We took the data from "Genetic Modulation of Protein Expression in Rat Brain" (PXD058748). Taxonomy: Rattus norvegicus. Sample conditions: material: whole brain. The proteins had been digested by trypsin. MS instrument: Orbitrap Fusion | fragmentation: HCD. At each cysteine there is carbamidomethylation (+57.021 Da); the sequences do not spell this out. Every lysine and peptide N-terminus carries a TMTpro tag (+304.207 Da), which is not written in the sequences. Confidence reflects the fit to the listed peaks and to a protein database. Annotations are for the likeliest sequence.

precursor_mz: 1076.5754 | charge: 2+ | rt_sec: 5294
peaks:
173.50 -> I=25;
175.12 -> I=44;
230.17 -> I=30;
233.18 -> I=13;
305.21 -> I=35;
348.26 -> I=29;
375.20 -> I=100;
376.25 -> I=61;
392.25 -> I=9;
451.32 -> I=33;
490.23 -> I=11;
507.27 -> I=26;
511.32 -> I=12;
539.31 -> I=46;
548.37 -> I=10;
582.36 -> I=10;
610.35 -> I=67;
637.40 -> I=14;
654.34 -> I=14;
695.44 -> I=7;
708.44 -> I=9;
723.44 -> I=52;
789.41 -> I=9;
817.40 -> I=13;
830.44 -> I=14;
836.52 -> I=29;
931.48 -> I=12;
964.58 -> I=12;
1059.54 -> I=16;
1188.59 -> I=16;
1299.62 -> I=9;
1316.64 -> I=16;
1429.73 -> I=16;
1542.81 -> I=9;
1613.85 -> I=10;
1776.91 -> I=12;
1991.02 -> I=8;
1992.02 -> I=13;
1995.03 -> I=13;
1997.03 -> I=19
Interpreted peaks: 175.12 -> y1 | 375.20 -> y3 | 490.23 -> y4 | 830.44 -> y8 | 931.48 -> y9 | 1059.54 -> y10 | 1188.59 -> y11 | 1316.64 -> y12 | 1429.73 -> y13 | 1542.81 -> y14 | 1613.85 -> y15 | 1776.91 -> y16 | 376.25 -> b1 | 539.31 -> b2 | 610.35 -> b3 | 723.44 -> b4 | 836.52 -> b5 | 964.58 -> b6 | 1299.62 -> y12-NH3 | 348.26 -> a1 | 511.32 -> a2 | 582.36 -> a3 | 695.44 -> a4 | 305.21 -> intact tag
ID: AYALLQEQTGGIIDAER
ID confidence: 90%
PTMs: only the fixed ones
Bond coverage: 12 of 16
Precursor neutral mass: 2151.136 Da